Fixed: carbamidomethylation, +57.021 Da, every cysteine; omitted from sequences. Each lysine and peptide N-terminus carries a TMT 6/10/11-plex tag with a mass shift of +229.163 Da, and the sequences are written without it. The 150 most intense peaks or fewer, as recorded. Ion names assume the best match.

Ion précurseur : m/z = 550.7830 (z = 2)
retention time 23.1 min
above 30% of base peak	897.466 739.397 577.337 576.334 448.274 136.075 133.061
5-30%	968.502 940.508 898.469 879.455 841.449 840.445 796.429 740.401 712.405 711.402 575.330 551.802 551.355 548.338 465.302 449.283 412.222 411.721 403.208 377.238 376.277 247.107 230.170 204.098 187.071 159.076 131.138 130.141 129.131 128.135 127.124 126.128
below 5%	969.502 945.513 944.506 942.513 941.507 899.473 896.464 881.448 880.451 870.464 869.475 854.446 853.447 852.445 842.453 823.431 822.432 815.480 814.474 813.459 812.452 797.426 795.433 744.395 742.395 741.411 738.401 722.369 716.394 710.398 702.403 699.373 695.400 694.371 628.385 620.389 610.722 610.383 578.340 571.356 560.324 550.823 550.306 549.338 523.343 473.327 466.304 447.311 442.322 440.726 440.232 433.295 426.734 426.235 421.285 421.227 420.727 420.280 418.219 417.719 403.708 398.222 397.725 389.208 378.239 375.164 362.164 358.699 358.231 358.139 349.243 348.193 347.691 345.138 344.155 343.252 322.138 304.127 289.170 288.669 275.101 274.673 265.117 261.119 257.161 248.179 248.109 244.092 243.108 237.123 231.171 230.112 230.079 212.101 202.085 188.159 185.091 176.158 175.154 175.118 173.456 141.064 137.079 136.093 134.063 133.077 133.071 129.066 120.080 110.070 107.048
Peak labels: 576.334 -> b3; 133.061 -> y1; 897.466 -> b6; 136.075 -> imm Y; 739.397 -> b4; 577.337 -> b3 M+1; 448.274 -> b2; 898.469 -> b6 M+1; 840.445 -> b5; 377.238 -> b1; 740.401 -> b4 M+1; 711.402 -> a4; 230.170 -> cleaved tag; 548.338 -> a3; 204.098 -> y2; 940.508 -> a7; 127.124 -> reporter; 126.128 -> reporter; 187.071 -> y2-NH3; 131.138 -> reporter; 129.131 -> reporter; 130.141 -> reporter; 247.107 -> int(YT-H2O); 128.135 -> reporter; 841.449 -> b5 M+1; 159.076 -> int(TG); 968.502 -> b7; 879.455 -> b6-H2O; 712.405 -> a4 M+1; 812.452 -> a5; 349.243 -> a1; 420.280 -> a2; 941.507 -> a7 M+1; 129.066 -> int(GA); 880.451 -> b6-H2O M+1; 230.112 -> int(TGA); 969.502 -> b7 M+1; 813.459 -> a5 M+1; 822.432 -> b5-H2O; 261.119 -> y3; 549.338 -> a3 M+1; 869.475 -> a6; 137.079 -> imm Y M+1; 378.239 -> b1 M+1; 134.063 -> y1 M+1; 823.431 -> b5-H2O M+1; 141.064 -> int(TG-H2O); 304.127 -> int(YTG-H2O); 578.340 -> b3 M+2; 899.473 -> b6 M+2; 345.138 -> y4-NH3; 362.164 -> y4; 265.117 -> int(YT); 842.453 -> b5 M+2; 722.369 -> b4-NH3; 244.092 -> y3-NH3; 237.123 -> int(YT-CO); 322.138 -> int(YTG); 231.171 -> cleaved tag M+1; 942.513 -> a7 M+2; 741.411 -> b4 M+2; 248.109 -> int(YT-H2O) M+1; 421.285 -> a2 M+1; 243.108 -> y3-H2O; 881.448 -> b6-H2O M+2; 212.101 -> int(TGA-H2O); 120.080 -> imm F; 344.155 -> y4-H2O
Candidates, best first:
1. FAQYTGAN	0.99
Mods: only the fixed ones
Calculated mass: 1099.5501 Da
Precursor error: +1.2 ppm
Bonds covered: 7 of 7
Measured neutral mass: 1099.551 Da
Termini: one end was not made by the enzyme
Order not shown by the fragments: none

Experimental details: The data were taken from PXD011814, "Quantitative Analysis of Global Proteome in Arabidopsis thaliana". organism=Arabidopsis thaliana. Experimental condition: material: seedling. Digested with trypsin. Spectra were recorded on Q Exactive using HCD fragmentation.